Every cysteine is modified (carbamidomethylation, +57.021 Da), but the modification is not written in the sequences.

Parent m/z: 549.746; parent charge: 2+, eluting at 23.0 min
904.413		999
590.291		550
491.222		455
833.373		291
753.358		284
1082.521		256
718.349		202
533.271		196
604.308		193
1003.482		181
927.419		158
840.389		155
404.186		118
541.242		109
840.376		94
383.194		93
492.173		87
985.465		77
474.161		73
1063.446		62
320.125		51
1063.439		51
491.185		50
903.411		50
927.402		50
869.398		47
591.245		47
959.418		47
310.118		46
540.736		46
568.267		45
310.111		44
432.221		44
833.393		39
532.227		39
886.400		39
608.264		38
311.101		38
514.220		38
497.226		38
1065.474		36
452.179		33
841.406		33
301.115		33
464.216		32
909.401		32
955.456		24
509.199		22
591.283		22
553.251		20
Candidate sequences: {"GNSSYVSGGDR": "99%"}
Modified residues: none
Chemical formula: C43H67N15O19
Calculated mass: 1097.4738 Da
Matched intensity: 36%
Precursor neutral mass: 1097.477 Da
Marked peaks:
904.413		999 ?
590.291		550 y6
491.222		455 y5
833.373		291 ?
753.358		284 y7
1082.521		256 ?
718.349		202 ?
533.271		196 ?
604.308		193 ?
1003.482		181 ?
927.419		158 y9
840.389		155 y8
404.186		118 y4
541.242		109 ?
840.376		94 ?
383.194		93 ?
492.173		87 b5-NH3
985.465		77 ?
474.161		73 ?
1063.446		62 ?
320.125		51 ?
1063.439		51 ?
491.185		50 b5-H2O
903.411		50 ?
927.402		50 ?
869.398		47 ?
591.245		47 b6-NH3
959.418		47 ?
310.118		46 ?
540.736		46 parent-H2O++
568.267		45 ?
310.111		44 ?
432.221		44 ?
833.393		39 ?
532.227		39 ?
886.400		39 ?
608.264		38 b6
311.101		38 ?
514.220		38 ?
497.226		38 ?
1065.474		36 ?
452.179		33 int(NSSY)
841.406		33 ?
301.115		33 ?
464.216		32 y9++
909.401		32 y9-H2O
955.456		24 ?
509.199		22 b5
591.283		22 ?
553.251		20 ?

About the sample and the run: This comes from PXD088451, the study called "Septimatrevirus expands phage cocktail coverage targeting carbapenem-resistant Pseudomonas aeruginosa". Cleaved with trypsin. Instrument for these spectra: timsTOF HT.